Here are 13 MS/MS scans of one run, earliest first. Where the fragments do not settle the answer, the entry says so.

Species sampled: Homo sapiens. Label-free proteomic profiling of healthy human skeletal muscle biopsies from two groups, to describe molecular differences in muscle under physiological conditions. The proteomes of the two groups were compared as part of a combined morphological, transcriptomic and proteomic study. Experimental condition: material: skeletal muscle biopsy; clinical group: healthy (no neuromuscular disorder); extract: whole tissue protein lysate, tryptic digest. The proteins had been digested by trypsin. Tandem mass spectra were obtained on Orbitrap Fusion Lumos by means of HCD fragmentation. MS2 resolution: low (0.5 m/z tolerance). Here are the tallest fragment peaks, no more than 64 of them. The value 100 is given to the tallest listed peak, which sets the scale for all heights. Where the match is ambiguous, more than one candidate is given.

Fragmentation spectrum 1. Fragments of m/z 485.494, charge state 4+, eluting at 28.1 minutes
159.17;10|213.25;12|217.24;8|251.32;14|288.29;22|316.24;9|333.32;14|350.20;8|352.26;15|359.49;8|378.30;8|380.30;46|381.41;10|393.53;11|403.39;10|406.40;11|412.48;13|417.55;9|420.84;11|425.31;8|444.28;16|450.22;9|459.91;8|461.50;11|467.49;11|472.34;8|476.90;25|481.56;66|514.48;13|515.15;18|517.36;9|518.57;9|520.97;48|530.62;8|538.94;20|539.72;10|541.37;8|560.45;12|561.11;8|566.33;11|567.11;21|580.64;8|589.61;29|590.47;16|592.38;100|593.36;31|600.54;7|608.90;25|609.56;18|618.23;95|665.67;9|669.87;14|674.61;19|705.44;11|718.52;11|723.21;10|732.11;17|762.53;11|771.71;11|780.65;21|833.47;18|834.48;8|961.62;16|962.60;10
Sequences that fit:
* [Formyl]-TLHPDLGTDKDKEQWK (0.80)
Explained peaks:
- immonium W, 159.17
- y2-17, 316.24
- y2, 333.32
- a3, 352.26
- b3, 380.30
- b3 iso1, 381.41
- y6^2+, 417.55
- y7-18^2+, 472.34
- y13^3+, 520.97
- y8^2+, 538.94
- y9^2+, 589.61
- b5, 592.38
- b5 iso1, 593.36
- y10^2+, 618.23
- y11^2+, 674.61
- b6, 705.44
- y5, 718.52
- y12^2+, 732.11
- b7, 762.53
- y13^2+, 780.65
- y6, 833.47
- y6 iso1, 834.48
- y7, 961.62
- y7 iso1, 962.60

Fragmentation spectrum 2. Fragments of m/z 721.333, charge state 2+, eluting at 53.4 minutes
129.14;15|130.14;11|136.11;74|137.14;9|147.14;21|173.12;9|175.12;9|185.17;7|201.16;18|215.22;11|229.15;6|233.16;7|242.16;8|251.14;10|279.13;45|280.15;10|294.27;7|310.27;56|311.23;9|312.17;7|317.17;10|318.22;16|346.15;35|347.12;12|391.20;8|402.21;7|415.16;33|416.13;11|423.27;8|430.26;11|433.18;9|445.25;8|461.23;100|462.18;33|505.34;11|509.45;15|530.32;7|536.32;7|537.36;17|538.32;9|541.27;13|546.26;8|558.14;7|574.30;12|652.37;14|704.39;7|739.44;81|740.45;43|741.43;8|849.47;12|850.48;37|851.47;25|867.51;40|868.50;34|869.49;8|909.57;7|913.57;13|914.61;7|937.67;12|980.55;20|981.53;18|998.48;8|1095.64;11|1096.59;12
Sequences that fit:
* N[Deamidated]AM[Oxidation]QIQSDNLYK (0.75)
* NAM[Oxidation]Q[Deamidated]IQSDNLYK (0.20)
The doubt is over which residue is modified.
Source protein: Nebulin (NEB, P20929)
Location: 1670-1681
Protein's organism: Homo sapiens
Explained peaks (best match):
- y1-18, 129.14
- immonium Y, 136.11
- y1, 147.14
- y2, 310.27
- b3-17, 317.17
- y3, 423.27
- b4-17, 445.25
- y4, 537.36
- b5-17, 558.14
- y5, 652.37
- y6, 739.44
- y6 iso1, 740.45
- y7-18, 849.47
- y7-17, 850.48
- y7-17 iso1, 851.47
- y7, 867.51
- y8, 980.55

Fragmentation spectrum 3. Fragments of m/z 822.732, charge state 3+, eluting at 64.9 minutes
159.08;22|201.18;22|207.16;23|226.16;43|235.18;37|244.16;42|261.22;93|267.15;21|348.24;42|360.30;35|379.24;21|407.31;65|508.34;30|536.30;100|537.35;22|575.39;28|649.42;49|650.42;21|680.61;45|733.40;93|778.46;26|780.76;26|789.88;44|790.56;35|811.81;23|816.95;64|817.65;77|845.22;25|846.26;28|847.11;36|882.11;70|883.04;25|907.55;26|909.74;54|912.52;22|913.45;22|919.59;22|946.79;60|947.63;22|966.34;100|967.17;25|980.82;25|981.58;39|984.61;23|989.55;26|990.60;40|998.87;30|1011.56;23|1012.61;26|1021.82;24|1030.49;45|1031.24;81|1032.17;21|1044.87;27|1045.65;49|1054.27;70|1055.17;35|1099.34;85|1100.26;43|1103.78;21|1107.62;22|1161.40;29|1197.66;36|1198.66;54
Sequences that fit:
* [Formyl]-LQHELEEAEERADIAESQVNK (0.40)
* [Formyl]-IQHELEEAEERADIAESQVNK (0.40)
The I/L forms fit the peaks equally well.
Explained peaks (best match):
- y2, 261.22
- y3, 360.30
- a3, 379.24
- b3, 407.31
- b4, 536.30
- b4 iso1, 537.35
- y5, 575.39
- b5, 649.42
- b5 iso1, 650.42
- y12^2+, 680.61
- y19^3+, 733.40
- b6, 778.46
- y14^2+, 780.76
- b13^2+, 789.88
- parent-18^3+, 816.95
- y15^2+, 845.22
- b14^2+, 846.26
- b15^2+, 882.11
- b7, 907.55
- y16^2+, 909.74
- b16^2+, 946.79
- y17^2+, 966.34
- y18^2+, 1030.49
- b18^2+, 1054.27
- y19^2+, 1099.34
- b19^2+, 1103.78
- b9, 1107.62

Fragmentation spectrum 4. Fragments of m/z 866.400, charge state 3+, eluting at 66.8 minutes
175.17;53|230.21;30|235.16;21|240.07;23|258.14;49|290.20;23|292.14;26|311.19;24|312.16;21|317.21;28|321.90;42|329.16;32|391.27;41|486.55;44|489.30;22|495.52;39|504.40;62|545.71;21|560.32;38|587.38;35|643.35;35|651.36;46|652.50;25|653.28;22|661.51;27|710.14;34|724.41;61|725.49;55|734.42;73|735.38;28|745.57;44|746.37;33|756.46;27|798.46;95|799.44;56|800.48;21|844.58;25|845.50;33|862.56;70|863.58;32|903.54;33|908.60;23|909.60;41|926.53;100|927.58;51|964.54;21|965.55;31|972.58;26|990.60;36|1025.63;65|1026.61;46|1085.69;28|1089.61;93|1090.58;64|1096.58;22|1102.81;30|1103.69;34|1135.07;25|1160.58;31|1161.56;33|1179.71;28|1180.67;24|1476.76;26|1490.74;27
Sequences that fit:
* QEAPPHIFSISDN[Deamidated]AYQFM[Oxidation]LTDR (0.40)
* QEAPPHIFSISDNAYQ[Deamidated]FM[Oxidation]LTDR (0.30)
* QEAPPHIFSISDNAYQFM[Oxidation]LTDR via the M+1 peak (0.10)
Explained peaks (best match):
- y1, 175.17
- a2, 230.21
- b2-18, 240.07
- b2, 258.14
- y2, 290.20
- b3-18, 311.19
- b3, 329.16
- y3, 391.27
- y4, 504.40
- b6-17, 643.35
- y5, 651.36
- y5 iso1, 652.50
- b7-17, 756.46
- y6, 798.46
- y6 iso1, 799.44
- b8-17, 903.54
- y7-18, 908.60
- y7, 926.53
- y7 iso1, 927.58
- y8, 1089.61
- y8 iso1, 1090.58
- y19^2+, 1135.07
- y9, 1160.58
- a11, 1179.71
- b14-18, 1490.74

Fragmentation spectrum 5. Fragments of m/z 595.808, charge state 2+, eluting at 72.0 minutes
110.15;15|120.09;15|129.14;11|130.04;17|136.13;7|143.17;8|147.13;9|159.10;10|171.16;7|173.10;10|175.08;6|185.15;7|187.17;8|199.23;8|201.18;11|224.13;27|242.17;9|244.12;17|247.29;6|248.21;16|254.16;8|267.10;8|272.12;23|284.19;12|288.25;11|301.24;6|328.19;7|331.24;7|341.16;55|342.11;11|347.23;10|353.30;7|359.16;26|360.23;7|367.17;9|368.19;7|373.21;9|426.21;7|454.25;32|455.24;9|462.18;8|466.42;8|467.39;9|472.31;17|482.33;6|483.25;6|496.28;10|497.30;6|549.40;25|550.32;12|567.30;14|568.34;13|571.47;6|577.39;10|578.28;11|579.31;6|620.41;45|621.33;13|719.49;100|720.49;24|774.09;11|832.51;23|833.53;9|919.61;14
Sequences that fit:
* [Formyl]-GWSIVASDVTK (0.75)
Explained peaks:
- y1-18, 129.14
- y1, 147.13
- immonium W, 159.10
- a2, 244.12
- y2, 248.21
- b2-18, 254.16
- b2, 272.12
- a3, 331.24
- b3-18, 341.16
- y3, 347.23
- b3, 359.16
- b4-18, 454.25
- b4-18 iso1, 455.24
- b4, 472.31
- y5, 549.40
- y5 iso1, 550.32
- b5, 571.47
- y6, 620.41
- y6 iso1, 621.33
- y7, 719.49
- y7 iso1, 720.49
- y8, 832.51
- y8 iso1, 833.53
- y9, 919.61

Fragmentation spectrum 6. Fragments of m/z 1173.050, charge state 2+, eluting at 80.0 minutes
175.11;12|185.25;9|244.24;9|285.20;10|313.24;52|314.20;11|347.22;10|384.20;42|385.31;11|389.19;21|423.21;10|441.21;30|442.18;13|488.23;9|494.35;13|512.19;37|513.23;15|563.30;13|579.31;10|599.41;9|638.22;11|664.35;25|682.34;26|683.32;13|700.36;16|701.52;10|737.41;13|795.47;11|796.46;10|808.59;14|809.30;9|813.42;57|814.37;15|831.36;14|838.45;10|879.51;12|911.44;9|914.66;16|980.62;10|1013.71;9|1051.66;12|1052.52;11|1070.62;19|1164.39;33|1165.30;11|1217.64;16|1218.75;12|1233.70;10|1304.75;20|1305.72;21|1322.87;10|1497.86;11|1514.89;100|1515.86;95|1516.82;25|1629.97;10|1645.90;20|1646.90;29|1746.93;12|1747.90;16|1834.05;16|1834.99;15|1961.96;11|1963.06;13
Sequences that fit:
* [Formyl]-FHAGASTMPLSFGVTPYGYASR (0.90)
Matched intensity: 68%
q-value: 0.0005
Source protein: Myomesin-1 (MYOM1, P52179)
Location: 381-402
Protein's organism: Homo sapiens
Explained peaks:
- y1, 175.11
- y2-18, 244.24
- a2, 285.20
- b2, 313.24
- b3, 384.20
- b3 iso1, 385.31
- b4-18, 423.21
- b4, 441.21
- b5-18, 494.35
- b5, 512.19
- b5 iso1, 513.23
- b6, 599.41
- b7-18, 682.34
- b7-18 iso1, 683.32
- b7, 700.36
- y7-18, 795.47
- y7 or b8-18, 813.42
- b8, 831.36
- b9-17, 911.44
- y8, 914.66
- y9 or a10, 1013.71
- y10, 1070.62
- parent-18^2+, 1164.39
- y11, 1217.64
- y11 iso1, 1218.75
- y12, 1304.75
- y14-17, 1497.86
- y14, 1514.89
- y14 iso1, 1515.86
- b16, 1629.97
- y15, 1645.90
- y16, 1746.93
- y17, 1834.05
- y17 iso1, 1834.99
- y19, 1961.96
- y19 iso1, 1963.06

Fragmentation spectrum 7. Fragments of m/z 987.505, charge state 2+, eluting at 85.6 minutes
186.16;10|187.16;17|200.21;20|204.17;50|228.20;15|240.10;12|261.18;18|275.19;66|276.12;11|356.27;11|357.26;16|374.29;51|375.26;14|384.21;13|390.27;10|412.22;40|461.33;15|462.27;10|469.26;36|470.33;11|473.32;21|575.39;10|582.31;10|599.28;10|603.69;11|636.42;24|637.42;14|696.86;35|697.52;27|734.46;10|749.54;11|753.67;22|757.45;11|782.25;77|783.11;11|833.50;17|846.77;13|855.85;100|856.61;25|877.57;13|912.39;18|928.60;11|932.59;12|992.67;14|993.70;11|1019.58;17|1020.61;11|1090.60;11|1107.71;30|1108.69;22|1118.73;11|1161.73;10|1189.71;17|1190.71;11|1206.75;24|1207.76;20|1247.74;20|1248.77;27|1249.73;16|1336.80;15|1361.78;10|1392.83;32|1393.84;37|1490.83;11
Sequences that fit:
* C[Trioxidation]LFGLGEVDDKIYVVAGK (0.85)
Matched intensity: 63%
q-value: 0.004
Source protein: Kelch-like protein 41 (KLHL41, O60662)
Location: 389-406
Protein's organism: Homo sapiens
Explained peaks:
- y2-18, 186.16
- y2-17, 187.16
- y2, 204.17
- y3, 275.19
- y4-18, 356.27
- y4-17, 357.26
- y4, 374.29
- y4 iso1, 375.26
- a3, 384.21
- b3, 412.22
- b4, 469.26
- b4 iso1, 470.33
- y5, 473.32
- b5, 582.31
- y6, 636.42
- y13^2+, 696.86
- y7, 749.54
- y14^2+, 753.67
- y15^2+, 782.25
- y16^2+, 855.85
- y8, 877.57
- y9, 992.67
- y9 iso1, 993.70
- y10-17, 1090.60
- y10, 1107.71
- y10 iso1, 1108.69
- y11-17, 1189.71
- y11-17 iso1, 1190.71
- y11, 1206.75
- y11 iso1, 1207.76
- y13, 1392.83

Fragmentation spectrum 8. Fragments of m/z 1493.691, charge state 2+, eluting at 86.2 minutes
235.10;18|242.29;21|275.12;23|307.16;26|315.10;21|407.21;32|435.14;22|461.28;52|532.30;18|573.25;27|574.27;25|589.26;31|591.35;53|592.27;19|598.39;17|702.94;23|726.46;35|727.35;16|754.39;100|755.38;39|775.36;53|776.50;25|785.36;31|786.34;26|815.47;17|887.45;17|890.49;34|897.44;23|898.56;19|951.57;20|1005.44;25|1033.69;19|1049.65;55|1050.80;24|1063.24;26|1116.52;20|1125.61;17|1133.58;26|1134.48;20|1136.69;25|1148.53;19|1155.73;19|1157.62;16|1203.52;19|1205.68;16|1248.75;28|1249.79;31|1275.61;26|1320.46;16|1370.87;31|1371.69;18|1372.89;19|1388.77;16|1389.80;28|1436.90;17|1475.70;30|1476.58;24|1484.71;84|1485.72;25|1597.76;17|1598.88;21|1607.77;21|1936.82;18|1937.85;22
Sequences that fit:
* SFIKDYPVVSIEDPFDQDDWGAWQK via the M+1 peak (0.80)
Explained peaks:
- b2, 235.10
- y2, 275.12
- y3, 461.28
- y4, 532.30
- b5-18, 573.25
- y5, 589.26
- b5, 591.35
- b5 iso1, 592.27
- a6, 726.46
- b6, 754.39
- b6 iso1, 755.38
- y6, 775.36
- y6 iso1, 776.50
- y7, 890.49
- y8, 1005.44
- b9, 1049.65
- b9 iso1, 1050.80
- y9-17 or y19^2+, 1116.52
- y9, 1133.58
- y9 iso1, 1134.48
- b10, 1136.69
- y10, 1248.75
- b11, 1249.79
- b13-18 or y12-17, 1475.70
- y13, 1607.77
- y16, 1936.82
- y16 iso1, 1937.85

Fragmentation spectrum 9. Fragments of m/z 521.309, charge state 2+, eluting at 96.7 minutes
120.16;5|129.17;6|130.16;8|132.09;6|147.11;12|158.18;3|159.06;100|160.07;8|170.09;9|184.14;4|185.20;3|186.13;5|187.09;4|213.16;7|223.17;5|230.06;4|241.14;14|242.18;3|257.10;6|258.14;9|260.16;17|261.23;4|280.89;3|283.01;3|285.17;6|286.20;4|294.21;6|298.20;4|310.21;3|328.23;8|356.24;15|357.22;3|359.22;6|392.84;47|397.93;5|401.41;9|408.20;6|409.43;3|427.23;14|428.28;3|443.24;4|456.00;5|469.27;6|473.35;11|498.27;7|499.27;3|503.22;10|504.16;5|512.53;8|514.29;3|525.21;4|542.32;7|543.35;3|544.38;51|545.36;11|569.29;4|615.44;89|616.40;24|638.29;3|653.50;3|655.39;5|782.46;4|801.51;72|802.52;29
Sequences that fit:
* [Formyl]-LVWAANVLK (0.85)
Matched intensity: 67%
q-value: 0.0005
Source protein: Nebulin (NEB, P20929)
Protein's organism: Homo sapiens
Explained peaks:
- y1-18, 129.17
- y1-17, 130.16
- y1, 147.11
- immonium W, 159.06
- a2, 213.16
- b2-18, 223.17
- b2, 241.14
- y2, 260.16
- y3, 359.22
- y7^2+, 401.41
- b3, 427.23
- b3 iso1, 428.28
- y4, 473.35
- b4, 498.27
- b4 iso1, 499.27
- y5, 544.38
- y5 iso1, 545.36
- b5, 569.29
- y6, 615.44
- y6 iso1, 616.40
- a6, 655.39
- b7, 782.46
- y7, 801.51
- y7 iso1, 802.52

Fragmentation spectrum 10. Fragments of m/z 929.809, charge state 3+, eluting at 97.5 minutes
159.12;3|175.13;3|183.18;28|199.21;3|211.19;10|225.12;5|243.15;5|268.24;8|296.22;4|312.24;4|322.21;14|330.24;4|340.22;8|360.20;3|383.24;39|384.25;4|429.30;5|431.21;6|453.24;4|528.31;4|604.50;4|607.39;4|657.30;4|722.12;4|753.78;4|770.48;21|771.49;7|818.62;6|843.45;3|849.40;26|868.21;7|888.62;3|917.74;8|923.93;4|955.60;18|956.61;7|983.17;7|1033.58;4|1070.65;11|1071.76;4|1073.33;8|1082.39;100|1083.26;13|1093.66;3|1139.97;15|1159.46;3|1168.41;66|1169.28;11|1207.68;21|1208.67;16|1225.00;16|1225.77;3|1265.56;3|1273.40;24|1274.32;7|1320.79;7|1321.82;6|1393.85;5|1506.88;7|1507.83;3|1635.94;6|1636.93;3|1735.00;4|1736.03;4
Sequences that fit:
* [Formyl]-LTPIGDPTMVVEWLHDGKPLEAANR (0.85)
Matched intensity: 74%
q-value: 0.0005
Source protein: Titin (TTN, Q8WZ42)
Location: 1726-1750
Protein's organism: Homo sapiens
Explained peaks:
- immonium W, 159.12
- y1, 175.13
- b2-18, 225.12
- b2, 243.15
- a3, 312.24
- b3-18, 322.21
- b3, 340.22
- y3, 360.20
- y4, 431.21
- b4, 453.24
- y11^2+, 604.50
- b6-18, 607.39
- y7, 770.48
- y7 iso1, 771.49
- y14^2+, 818.62
- y23^3+, 849.40
- y15^2+, 868.21
- y16^2+, 917.74
- parent-18^3+, 923.93
- y9, 955.60
- y9 iso1, 956.61
- y17^2+, 983.17
- y18^2+, 1033.58
- y10, 1070.65
- y10 iso1, 1071.76
- y19-18^2+, 1073.33
- y19^2+, 1082.39
- y20^2+, 1139.97
- y21^2+, 1168.41
- y11, 1207.68
- y11 iso1, 1208.67
- y22^2+, 1225.00
- y23^2+, 1273.40
- y12, 1320.79
- y12 iso1, 1321.82
- y13, 1506.88
- y13 iso1, 1507.83
- y14, 1635.94
- y14 iso1, 1636.93
- y15, 1735.00
- y15 iso1, 1736.03

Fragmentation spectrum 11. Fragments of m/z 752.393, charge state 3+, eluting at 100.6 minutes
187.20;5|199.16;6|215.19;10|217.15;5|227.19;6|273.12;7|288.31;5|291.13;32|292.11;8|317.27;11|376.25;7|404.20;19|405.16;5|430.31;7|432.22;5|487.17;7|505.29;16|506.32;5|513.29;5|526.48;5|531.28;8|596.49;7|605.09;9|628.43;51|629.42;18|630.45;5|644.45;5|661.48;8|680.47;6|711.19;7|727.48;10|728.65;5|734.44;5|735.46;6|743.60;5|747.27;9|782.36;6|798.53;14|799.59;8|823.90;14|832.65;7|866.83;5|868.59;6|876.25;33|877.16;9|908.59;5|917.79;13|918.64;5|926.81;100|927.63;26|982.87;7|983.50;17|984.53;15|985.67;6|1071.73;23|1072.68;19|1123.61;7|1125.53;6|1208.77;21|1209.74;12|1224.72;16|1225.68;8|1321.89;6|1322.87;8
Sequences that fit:
* [Formyl]-MMITSQDVLHSWAVPTLGLK (0.85)
Matched intensity: 65%
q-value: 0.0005
Source protein: Cytochrome c oxidase subunit 2 (MT-CO2, P00403)
Location: 152-171
Protein's organism: Homo sapiens
Explained peaks:
- b2-18, 273.12
- b2, 291.13
- y3, 317.27
- a3, 376.25
- b3, 404.20
- b3 iso1, 405.16
- y4, 430.31
- b4-18, 487.17
- b4, 505.29
- b4 iso1, 506.32
- y5, 531.28
- y11^2+, 605.09
- y6, 628.43
- y6 iso1, 629.42
- y12^2+, 661.48
- y13^2+, 711.19
- y7, 727.48
- y7 iso1, 728.65
- y8, 798.53
- y8 iso1, 799.59
- y15^2+, 832.65
- y16^2+, 876.25
- y17^2+, 926.81
- y18^2+, 983.50
- y10, 1071.73
- y10 iso1, 1072.68
- y11, 1208.77
- y11 iso1, 1209.74
- y12, 1321.89

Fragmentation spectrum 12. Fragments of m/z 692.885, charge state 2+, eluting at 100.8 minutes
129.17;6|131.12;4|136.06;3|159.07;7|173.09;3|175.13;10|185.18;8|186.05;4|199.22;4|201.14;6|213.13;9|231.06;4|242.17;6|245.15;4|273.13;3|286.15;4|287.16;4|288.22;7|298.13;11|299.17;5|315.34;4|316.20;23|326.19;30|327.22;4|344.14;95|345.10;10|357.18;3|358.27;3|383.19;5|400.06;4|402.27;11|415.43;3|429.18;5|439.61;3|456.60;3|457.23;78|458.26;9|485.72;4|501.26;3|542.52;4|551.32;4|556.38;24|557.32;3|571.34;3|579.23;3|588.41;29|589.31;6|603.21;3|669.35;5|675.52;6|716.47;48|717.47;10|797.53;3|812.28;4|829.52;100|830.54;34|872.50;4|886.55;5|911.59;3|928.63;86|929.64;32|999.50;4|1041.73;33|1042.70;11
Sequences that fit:
* [Formyl]-DSLLVIQWNIR (0.80)
* DS[Formyl]LLVIQWNIR (0.05)
The doubt is over which residue is modified.
Source protein: Myosin-7 (MYH7, P12883)
Location: 809-819
Protein's organism: Homo sapiens
Explained peaks (best match):
- immonium W, 159.07
- y1, 175.13
- b2-18, 213.13
- b2, 231.06
- y2, 288.22
- a3, 316.20
- b3-18, 326.19
- b3, 344.14
- y3, 402.27
- y6^2+, 415.43
- a4, 429.18
- b4, 457.23
- b4 iso1, 458.26
- b5, 556.38
- b5 iso1, 557.32
- y4-17, 571.34
- y4, 588.41
- y4 iso1, 589.31
- b6, 669.35
- y5, 716.47
- y5 iso1, 717.47
- b7, 797.53
- y6, 829.52
- y6 iso1, 830.54
- y7-17, 911.59
- y7, 928.63
- y7 iso1, 929.64
- y8, 1041.73
- y8 iso1, 1042.70

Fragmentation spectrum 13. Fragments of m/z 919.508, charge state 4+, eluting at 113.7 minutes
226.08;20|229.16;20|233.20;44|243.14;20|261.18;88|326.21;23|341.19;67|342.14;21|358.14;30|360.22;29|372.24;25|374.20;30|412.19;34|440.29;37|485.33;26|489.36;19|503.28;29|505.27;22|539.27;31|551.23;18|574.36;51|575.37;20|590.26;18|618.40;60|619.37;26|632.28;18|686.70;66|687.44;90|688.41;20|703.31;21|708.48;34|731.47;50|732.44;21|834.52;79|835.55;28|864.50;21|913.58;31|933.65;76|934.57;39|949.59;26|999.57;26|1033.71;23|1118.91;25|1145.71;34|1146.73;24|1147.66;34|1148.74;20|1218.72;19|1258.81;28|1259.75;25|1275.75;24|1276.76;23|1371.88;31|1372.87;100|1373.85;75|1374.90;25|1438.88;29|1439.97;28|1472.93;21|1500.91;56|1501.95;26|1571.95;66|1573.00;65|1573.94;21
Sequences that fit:
* LFVEEIPVEIIRPPQDILEAPGADVVFLAELNK via the M+1 peak (0.50)
* LFVEEIPVEIIR[Deamidated]PPQDILEAPGADVVFLAELNK (0.30)
* LFVEEIPVEIIRPPQ[Deamidated]DILEAPGADVVFLAELNK (0.05)
Source protein: Titin (TTN, Q8WZ42)
Location: 13832-13864
Protein's organism: Homo sapiens
Explained peaks (best match):
- a2, 233.20
- y2 or b2, 261.18
- b3, 360.22
- y3, 374.20
- y4-18, 485.33
- b4, 489.36
- y4, 503.28
- y5, 574.36
- y5 iso1, 575.37
- b5, 618.40
- b5 iso1, 619.37
- y6, 687.44
- y6 iso1, 688.41
- b6, 731.47
- b6 iso1, 732.44
- y7, 834.52
- y7 iso1, 835.55
- y8, 933.65
- y8 iso1, 934.57
- y21^2+, 1118.91
- y10, 1147.66
- y10 iso1, 1148.74
- y11, 1218.72
- y12-17, 1258.81
- y12-17 iso1, 1259.75
- y12, 1275.75
- y12 iso1, 1276.76
- y13, 1372.87
- y13 iso1, 1373.85
- b12, 1438.88
- b12 iso1, 1439.97